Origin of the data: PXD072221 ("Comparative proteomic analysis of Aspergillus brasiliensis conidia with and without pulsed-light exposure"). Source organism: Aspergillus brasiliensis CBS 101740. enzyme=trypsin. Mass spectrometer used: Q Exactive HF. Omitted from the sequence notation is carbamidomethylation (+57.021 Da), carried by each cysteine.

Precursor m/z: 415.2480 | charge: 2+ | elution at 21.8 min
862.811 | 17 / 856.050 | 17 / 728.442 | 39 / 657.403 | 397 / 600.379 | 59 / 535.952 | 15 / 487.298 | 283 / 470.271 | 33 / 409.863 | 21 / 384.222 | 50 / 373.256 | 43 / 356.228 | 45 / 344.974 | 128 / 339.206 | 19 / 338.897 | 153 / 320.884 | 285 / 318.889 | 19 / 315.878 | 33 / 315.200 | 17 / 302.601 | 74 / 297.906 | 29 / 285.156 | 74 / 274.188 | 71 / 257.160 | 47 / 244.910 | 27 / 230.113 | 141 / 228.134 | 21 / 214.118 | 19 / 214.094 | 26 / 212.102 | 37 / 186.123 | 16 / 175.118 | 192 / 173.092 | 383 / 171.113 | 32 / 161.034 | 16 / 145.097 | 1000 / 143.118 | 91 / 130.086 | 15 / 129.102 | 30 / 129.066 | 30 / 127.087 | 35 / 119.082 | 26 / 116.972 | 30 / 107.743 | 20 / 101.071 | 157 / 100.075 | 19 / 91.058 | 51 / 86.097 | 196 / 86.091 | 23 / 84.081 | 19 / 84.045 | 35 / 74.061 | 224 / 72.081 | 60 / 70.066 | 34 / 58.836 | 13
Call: TAGLNVVR
P(correct): 99%
Modified residues: none
Theoretical neutral mass: 828.4818 Da
Error: -0.4 ppm
Backbone bonds with an ion: 7 of 7
Source protein: Pyruvate kinase (ASPBRDRAFT_29814, A0A1L9UMT3)
Taxon: Aspergillus brasiliensis
Measured neutral mass: 828.481 Da
Order taken from the database: none
Peak assignments: 175.118 (y1); 274.188 (y2); 373.256 (y3); 487.298 (y4); 600.379 (y5); 657.403 (y6); 728.442 (y7); 173.092 (b2); 230.113 (b3); 257.160 (y2-NH3); 356.228 (y3-NH3); 470.271 (y4-NH3); 212.102 (b3-H2O); 74.061 (a1); 145.097 (a2); 101.071 (AG-CO internal); 129.066 (AG internal); 143.118 (GL-CO internal); 171.113 (GL internal); 186.123 (NV-CO internal); 214.118 (NV internal); 228.134 (LN internal); 285.156 (GLN internal); 384.222 (GLNV internal); 72.081 (V immonium); 86.097 (L/I immonium)